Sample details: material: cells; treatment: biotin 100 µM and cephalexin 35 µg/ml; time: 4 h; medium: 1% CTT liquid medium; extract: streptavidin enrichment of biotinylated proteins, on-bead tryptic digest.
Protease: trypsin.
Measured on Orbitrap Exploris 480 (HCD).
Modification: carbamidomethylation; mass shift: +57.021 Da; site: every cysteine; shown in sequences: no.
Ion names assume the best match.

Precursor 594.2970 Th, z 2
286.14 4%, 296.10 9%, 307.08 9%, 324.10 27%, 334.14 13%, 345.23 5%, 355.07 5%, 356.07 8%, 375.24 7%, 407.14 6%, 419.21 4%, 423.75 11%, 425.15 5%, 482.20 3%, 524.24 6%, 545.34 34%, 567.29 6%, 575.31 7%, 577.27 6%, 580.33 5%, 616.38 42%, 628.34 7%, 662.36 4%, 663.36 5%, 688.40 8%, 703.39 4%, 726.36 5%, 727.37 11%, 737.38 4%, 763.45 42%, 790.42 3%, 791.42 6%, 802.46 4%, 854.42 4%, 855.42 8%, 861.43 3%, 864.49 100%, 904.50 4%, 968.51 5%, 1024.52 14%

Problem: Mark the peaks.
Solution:
m/z 375.24: y3 +SLR
m/z 545.34: y5 +GL
m/z 616.38: y6 +A
m/z 763.45: y7 +F
m/z 864.49: y8 +T
m/z 1024.52: y9 +C
m/z 324.10: b2 +YC
m/z 425.15: b3 +T
m/z 423.75: y8-H2O++
m/z 407.14: b3-H2O
m/z 296.10: a2

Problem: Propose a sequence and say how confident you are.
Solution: YCTFAGLSLR
Confidence: 99%

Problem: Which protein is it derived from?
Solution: Pentapeptide repeat-containing protein (HNV28_26090, A0A7Y4MT50), residues 105 to 114; number of other genes with the same peptide: 1.

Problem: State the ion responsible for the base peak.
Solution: Ion: y8. m/z: 864.49. Corresponds to the last 8 residues (TFAGLSLR), charge 1+.

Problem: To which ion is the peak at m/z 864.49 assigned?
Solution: m/z: 864.49 | Ion: y8 | Description: the last 8 residues (TFAGLSLR), charge 1+

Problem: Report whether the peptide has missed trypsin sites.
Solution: None present.